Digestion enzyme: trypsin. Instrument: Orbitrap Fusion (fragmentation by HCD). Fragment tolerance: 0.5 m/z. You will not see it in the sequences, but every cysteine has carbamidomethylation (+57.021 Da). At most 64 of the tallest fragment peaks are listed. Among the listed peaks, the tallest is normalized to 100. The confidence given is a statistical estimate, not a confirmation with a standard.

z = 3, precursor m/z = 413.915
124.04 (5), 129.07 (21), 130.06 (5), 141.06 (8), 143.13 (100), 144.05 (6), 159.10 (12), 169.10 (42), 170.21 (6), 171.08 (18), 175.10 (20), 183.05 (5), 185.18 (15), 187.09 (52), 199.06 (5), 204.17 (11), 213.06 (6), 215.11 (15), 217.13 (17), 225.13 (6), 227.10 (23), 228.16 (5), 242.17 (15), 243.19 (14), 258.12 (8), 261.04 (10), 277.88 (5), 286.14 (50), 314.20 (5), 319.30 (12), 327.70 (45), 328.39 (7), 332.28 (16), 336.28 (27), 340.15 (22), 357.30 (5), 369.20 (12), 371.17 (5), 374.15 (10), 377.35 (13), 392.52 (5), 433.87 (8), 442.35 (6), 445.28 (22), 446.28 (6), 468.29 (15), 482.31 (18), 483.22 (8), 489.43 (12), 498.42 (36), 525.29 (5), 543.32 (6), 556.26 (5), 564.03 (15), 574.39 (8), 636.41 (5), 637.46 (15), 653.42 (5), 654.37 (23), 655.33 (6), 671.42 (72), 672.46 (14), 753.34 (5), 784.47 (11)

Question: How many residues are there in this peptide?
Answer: 12 residues.

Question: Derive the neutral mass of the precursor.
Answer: Applying (m/z − 1.00728) × 3 yields 1238.723 Da.

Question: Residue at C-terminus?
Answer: K, that is, lysine.

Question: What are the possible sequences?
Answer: AVGEVLPELKGK
Reliability: 0.99
Lower-ranked matches: none in contention

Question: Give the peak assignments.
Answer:
143.13	a2
671.42	y6
187.09	y2-NH3
336.28	y6(2+)
445.28	y4
129.07	y1-H2O
171.08	b2
332.28	y3
672.46	y6 13C
204.17	y2
784.47	y7
574.39	y5
446.28	y4 13C
442.35	y8(2+)
314.20	y3-H2O
653.42	y6-H2O
556.26	y5-H2O

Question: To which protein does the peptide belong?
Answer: Type I glyceraldehyde-3-phosphate dehydrogenase (gap, A0ABU5LNN3, Sphingomonas sanguinis), residues 216 to 227; number of other genes with the same peptide: 2.

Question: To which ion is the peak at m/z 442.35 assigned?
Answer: That peak, m/z 442.35, is y8(2+): the last 8 residues (VLPELKGK), charge 2+.

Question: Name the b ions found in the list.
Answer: b2.

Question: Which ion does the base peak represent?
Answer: For m/z 143.13, the assignment is a2: the first 2 residues (AV), charge 1+, minus CO.